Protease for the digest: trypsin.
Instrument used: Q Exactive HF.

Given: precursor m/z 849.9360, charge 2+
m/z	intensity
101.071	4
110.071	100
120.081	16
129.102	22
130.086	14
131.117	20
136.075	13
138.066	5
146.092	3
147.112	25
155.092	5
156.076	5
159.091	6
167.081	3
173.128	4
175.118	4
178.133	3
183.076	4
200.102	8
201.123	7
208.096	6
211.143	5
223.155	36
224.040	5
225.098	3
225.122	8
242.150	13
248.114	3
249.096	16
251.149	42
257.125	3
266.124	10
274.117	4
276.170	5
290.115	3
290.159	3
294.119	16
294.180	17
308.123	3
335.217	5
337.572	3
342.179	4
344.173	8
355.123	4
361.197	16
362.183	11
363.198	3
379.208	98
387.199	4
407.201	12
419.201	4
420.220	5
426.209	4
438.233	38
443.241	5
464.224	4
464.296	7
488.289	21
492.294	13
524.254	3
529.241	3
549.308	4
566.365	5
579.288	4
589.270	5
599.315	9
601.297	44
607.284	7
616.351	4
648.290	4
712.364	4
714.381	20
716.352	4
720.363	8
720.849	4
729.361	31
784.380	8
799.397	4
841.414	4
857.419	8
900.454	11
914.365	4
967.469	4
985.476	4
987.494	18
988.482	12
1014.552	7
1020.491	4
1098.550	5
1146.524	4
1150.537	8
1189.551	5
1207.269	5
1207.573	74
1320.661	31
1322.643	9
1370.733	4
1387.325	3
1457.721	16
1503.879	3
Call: IQHLGYSWLYGSFK
Confidence: high, 99%
Precursor error: +0.5 ppm
Bonds covered: 11 of 13
Assignments: imm(Q) (101.071), imm(H) (110.071), imm(F) (120.081), y1-H2O (129.102), y1-NH3 (130.086), imm(Y) (136.075), y1 (147.112), imm(W) (159.091), internal HL-CO (223.155), b2-NH3 (225.122), b2 (242.150), internal HL (251.149), internal QH (266.124), internal SW (274.117), y2-H2O (276.170), internal GYS-H2O (290.115), y2 (294.180), internal GYS (308.123), b3-H2O (361.197), b3-NH3 (362.183), y3-H2O (363.198), b3 (379.208), internal SWL (387.199), y4-H2O (420.220), y4 (438.233), a4 (464.296), b4 (492.294), b5 (549.308), y5 (601.297), b6 (712.364), y6 (714.381), y12-H2O^2 (720.363), y12-NH3^2 (720.849), y12^2 (729.361), y13-H2O^2 (784.380), b7 (799.397), prec-NH3^2 (841.414), y7 (900.454), b8-H2O (967.469), b8 (985.476), y8 (987.494), y9 (1150.537), y10-H2O (1189.551), y10 (1207.573), y11 (1320.661), y12 (1457.721)